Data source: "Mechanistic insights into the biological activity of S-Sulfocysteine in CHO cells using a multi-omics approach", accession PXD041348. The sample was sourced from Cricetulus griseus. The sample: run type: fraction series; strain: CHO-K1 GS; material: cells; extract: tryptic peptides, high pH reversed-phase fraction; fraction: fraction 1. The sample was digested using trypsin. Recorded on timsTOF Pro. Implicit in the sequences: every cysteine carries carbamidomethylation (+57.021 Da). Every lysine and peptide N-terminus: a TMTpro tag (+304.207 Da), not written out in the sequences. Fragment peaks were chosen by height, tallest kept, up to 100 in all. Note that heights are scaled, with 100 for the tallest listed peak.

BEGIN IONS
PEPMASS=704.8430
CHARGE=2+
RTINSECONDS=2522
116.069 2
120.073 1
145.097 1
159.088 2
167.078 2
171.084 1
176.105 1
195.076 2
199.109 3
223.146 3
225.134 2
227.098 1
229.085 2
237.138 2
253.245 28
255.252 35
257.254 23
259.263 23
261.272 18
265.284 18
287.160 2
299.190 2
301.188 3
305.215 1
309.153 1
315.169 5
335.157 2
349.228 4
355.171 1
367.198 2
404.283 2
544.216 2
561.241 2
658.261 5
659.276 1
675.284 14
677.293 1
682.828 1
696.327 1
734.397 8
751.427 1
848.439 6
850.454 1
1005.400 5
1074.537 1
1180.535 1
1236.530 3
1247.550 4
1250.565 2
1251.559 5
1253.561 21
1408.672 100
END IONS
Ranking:
1. VTNDNPECR	good
PTMs: only the fixed ones; Theoretical neutral mass: 1407.6737 Da; Cleavages seen: 4 of 8; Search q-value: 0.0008; Measured neutral mass: 1407.671 Da; Order taken from the database: T2-D4, P6-E7, C8-R9
Peaks accounted for: 305.215 (cleaved tag) | 404.283 (b1) | 544.216 (y4-NH3) | 561.241 (y4) | 658.261 (y5-NH3) | 675.284 (y5) | 696.327 (prec-NH3++) | 734.397 (b4) | 848.439 (b5) | 1005.400 (y8) | 1074.537 (b7) | 1408.672 (prec)